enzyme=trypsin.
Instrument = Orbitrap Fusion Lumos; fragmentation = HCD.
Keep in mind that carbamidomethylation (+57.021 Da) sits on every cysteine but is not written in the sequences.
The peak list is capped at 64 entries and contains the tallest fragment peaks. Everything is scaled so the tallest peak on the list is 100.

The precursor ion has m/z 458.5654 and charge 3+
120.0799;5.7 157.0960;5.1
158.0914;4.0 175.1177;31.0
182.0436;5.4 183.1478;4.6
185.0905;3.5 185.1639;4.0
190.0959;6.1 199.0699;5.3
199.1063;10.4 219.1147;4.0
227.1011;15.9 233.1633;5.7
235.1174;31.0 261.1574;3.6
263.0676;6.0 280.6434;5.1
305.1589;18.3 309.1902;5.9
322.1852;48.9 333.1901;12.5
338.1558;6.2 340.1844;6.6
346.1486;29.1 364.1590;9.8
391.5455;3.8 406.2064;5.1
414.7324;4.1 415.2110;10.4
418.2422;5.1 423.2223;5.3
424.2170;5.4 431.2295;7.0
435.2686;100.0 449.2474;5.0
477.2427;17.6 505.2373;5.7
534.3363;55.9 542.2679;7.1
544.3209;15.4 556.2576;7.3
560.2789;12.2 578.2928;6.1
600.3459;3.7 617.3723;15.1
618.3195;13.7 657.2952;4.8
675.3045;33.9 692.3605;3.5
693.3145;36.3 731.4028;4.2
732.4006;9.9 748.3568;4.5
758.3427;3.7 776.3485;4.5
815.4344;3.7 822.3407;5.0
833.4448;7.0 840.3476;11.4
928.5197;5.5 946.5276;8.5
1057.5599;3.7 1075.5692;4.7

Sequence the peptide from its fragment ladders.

Precursor at m/z 458.5654 and 3+, hence neutral mass 1372.674 Da.

y series read C-terminus first; origin at water plus a proton (19.018):
y1 175.1177: +156.0999 = R
y2 322.1852: +147.0675 = F
y3 435.2686: +113.0834 = L/I
y4 534.3363: +99.0677 = V
From the final y ion to the whole peptide (MH+): 839.35 = residues left unassigned

Series: b; read from: N-terminus; start: a proton (1.007):
b2 235.1174: +234.1101 = a mass that would fit A + Y, or F + S, or H + P
b3 364.1590: +129.0416 = E
b4 477.2427: +113.0837 = L/I
b5 578.2928: +101.0501 = T
b6 693.3145: +115.0217 = D
b7 840.3476: +147.0331 = M(+15.99)

These steps get as far as [234.1101]ELTDM[Oxidation]VLFR, leaving the gaps open. L is written for L/I.

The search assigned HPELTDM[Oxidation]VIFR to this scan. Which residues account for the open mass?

234.1101 = HP (calculated 234.112)
Total: 1372.681 Da calculated, 1372.674 Da from the precursor.

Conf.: very high
Peak annotations:
435.2686,y3
534.3363,y4
322.1852,y2
693.3145,b6
675.3045,b6-H2O
175.1177,y1
235.1174,b2
346.1486,b3-H2O
305.1589,y2-NH3
477.2427,b4
227.1011,int. PE
617.3723,y5-CH4SO
560.2789,b5-H2O
840.3476,b7
199.1063,int. PE-CO
732.4006,y6-CH4SO
364.1590,b3
946.5276,y8-CH4SO
556.2576,int. PELTD
833.4448,y7-CH4SO
340.1844,int. PEL
338.1558,b6-H2O(2+)
578.2928,b5
263.0676,int. DM[Oxidation]
120.0799,imm F
233.1633,int. IF-CO
418.2422,y3-NH3
280.6434,b5-H2O(2+)
822.3407,b7-H2O
449.2474,a4
1075.5692,y9-CH4SO
776.3485,b7-CH4SO
158.0914,y1-NH3
261.1574,int. IF